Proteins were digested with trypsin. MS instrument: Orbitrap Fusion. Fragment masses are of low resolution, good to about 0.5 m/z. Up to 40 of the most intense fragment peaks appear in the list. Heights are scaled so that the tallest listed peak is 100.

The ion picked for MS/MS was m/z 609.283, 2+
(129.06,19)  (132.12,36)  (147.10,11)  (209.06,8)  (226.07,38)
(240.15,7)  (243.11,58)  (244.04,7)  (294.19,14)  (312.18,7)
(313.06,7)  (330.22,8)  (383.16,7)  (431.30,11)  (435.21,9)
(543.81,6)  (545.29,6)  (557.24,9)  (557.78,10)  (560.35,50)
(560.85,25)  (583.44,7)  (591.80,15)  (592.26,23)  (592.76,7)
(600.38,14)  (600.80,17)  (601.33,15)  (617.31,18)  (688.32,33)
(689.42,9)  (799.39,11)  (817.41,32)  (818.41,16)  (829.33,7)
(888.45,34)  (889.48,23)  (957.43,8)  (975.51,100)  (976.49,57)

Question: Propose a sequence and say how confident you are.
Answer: NQSAEAGEHFK
Conf.: very strong, 99%

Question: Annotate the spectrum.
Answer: 129.06 is y1-18 | 147.10 is y1 | 226.07 is b2-17 | 243.11 is b2 | 294.19 is y2 | 312.18 is b3-18 | 330.22 is b3 | 383.16 is b4-18 | 431.30 is y3 | 560.35 is y4 | 583.44 is b6-18 | 600.38 is precursor-18^2 | 601.33 is b6 | 617.31 is y5 | 688.32 is y6 | 689.42 is y6 13C | 799.39 is y7-18 | 817.41 is y7 | 818.41 is y7 13C | 888.45 is y8 | 889.48 is y8 13C | 957.43 is y9-18 | 975.51 is y9 | 976.49 is y9 13C

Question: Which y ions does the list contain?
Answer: y1, y2, y3, y4, y5, y6, y7, y8 and y9.

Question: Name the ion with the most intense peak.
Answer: At m/z 975.51: y9, corresponding to the last 9 residues (SAEAGEHFK), charge 1+.